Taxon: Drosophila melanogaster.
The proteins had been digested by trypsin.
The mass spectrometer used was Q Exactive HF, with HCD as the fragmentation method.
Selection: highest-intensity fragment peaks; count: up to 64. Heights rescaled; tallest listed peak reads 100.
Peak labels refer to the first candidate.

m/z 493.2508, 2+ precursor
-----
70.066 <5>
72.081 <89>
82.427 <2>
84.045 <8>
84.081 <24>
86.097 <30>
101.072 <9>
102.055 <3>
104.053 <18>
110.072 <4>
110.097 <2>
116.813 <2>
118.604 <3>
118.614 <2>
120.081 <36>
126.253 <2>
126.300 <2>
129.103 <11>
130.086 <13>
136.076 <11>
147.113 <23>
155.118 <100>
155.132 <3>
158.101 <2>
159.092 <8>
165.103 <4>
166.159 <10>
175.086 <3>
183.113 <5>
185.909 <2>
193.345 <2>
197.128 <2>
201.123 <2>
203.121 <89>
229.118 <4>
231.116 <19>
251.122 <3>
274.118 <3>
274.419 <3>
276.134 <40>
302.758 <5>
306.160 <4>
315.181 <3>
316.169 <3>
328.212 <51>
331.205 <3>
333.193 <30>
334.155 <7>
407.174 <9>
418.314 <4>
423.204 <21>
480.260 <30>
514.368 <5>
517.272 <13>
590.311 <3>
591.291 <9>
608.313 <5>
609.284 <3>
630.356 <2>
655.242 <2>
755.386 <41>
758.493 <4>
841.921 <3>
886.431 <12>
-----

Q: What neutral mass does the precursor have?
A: 984.487 Da, found by subtracting 1.00728 from the m/z and multiplying the difference by 2.

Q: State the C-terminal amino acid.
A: It is lysine (K).

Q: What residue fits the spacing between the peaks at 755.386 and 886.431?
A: A residue mass of 131.040, that of methionine (M), matches the observed gap of 131.045.

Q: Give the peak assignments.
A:
- y1, 147.113
- y2, 333.193
- y3, 480.260
- y4, 608.313
- y5, 755.386
- y6, 886.431
- b2, 231.116
- y1-H2O, 129.103
- y1-NH3, 130.086
- y2-H2O, 315.181
- y4-H2O, 590.311
- y4-NH3, 591.291
- a2, 203.121
- internal FQ, 276.134
- internal FW-CO, 306.160
- internal FW, 334.155
- internal MFQ, 407.174
- internal FQF, 423.204
- internal FQFW, 609.284
- V immonium, 72.081
- Q-NH3 immonium, 84.045
- K-NH3 immonium, 84.081
- Q immonium, 101.072
- M immonium, 104.053
- F immonium, 120.081
- W immonium, 159.092

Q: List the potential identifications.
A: VMFQFWK (near certain)

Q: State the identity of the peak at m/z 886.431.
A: m/z 886.431, ion y6, the last 6 residues (MFQFWK), charge 1+.

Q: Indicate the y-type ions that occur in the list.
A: y1, y2, y3, y4, y5 and y6.

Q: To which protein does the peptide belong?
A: RE30975p (CG16787, Q8SYW2), residues 175 to 181; it is shared, with other genes numbering 1.